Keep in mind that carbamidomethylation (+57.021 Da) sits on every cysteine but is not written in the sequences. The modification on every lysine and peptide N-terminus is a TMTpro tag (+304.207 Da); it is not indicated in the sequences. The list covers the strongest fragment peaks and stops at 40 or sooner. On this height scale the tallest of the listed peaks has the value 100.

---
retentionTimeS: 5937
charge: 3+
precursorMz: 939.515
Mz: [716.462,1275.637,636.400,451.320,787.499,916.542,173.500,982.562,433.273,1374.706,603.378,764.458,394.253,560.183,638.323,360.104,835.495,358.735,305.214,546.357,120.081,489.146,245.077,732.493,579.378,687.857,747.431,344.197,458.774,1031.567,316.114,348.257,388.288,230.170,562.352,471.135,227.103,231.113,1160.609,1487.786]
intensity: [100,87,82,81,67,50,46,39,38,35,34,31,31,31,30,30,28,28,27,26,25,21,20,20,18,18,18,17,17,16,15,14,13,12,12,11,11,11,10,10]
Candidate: QLGLAEDEDVLFTVFAQGQK
Conf.: very high, 99%
Elemental formula: C115[13C]14H204N26[15N]4O39; Bonds covered: 17 of 19; Protein match: Plexin-A1 (Plxna1, A0A8I6AGW9); Organism: Rattus norvegicus; Neutral mass: 2815.523 Da
What each peak is: 451.320 is y1 | 579.378 is y2 | 636.400 is y3 | 764.458 is y4 | 835.495 is y5 | 982.562 is y6 | 433.273 is b1 | 546.357 is b2 | 603.378 is b3 | 716.462 is b4 | 787.499 is b5 | 916.542 is b6 | 1031.567 is b7 | 1160.609 is b8 | 1275.637 is b9 | 1374.706 is b10 | 1487.786 is b11 | 562.352 is y2-17 | 747.431 is y4-17 | 245.077 is ED internal | 316.114 is AED internal | 360.104 is DED internal | 489.146 is EDED internal | 120.081 is imm F | 305.214 is intact tag

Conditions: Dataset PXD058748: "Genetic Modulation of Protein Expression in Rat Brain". Derived from Rattus norvegicus. Sample details: material: whole brain. Proteolysis: trypsin. For these measurements the instrument was Orbitrap Fusion and fragmentation was done by HCD.